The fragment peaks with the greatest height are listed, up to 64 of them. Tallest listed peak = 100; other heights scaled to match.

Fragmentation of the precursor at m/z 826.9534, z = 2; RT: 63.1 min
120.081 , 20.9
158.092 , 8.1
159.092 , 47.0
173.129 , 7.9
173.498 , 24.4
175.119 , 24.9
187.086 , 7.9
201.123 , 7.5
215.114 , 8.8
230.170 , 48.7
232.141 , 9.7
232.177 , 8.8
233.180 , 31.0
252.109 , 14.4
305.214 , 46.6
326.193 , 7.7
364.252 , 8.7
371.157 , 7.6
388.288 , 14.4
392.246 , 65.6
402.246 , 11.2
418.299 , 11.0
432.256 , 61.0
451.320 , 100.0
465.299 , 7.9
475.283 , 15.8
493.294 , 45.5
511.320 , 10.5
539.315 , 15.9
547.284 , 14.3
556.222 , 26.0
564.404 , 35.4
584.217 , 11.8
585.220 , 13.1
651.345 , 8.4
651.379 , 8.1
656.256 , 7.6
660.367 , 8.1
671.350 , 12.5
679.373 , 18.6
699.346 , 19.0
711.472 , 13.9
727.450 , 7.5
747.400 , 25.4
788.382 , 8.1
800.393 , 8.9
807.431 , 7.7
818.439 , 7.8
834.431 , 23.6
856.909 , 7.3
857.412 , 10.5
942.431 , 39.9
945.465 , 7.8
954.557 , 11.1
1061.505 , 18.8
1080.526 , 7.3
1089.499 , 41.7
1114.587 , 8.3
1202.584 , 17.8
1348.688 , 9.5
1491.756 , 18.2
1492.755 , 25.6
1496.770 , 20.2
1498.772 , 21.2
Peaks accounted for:
imm F	120.081
intact tag	305.214
a1	364.252
b1	392.246
y1	451.320
a2	511.320
b2	539.315
y2	564.404
a3	671.350
b3	699.346
y3	711.472
precursor-NH3²⁺	818.439
b5	942.431
y5	954.557
a6	1061.505
b6	1089.499
y6	1114.587
b7	1202.584
Candidate: (tmtpro)-SFC(cam)ENFLK(tmtpro)
Chance of being right: 99%
Mods: a TMTpro tag on the N-terminus, carbamidomethylation on C3 and a TMTpro tag on K8; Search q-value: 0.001; From protein: ubiquitinyl hydrolase 1 (Usp24, A0A8I6A2B7); Position in protein: 1217-1224; Taxon: Rattus norvegicus; Observed mass: 1651.892 Da; Order not shown by the fragments: E4-N5

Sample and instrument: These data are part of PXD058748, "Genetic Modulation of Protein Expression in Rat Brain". Taxon: Rattus norvegicus. Experimental condition: material: whole brain. Protein cleavage by trypsin. Acquired on Orbitrap Fusion with HCD.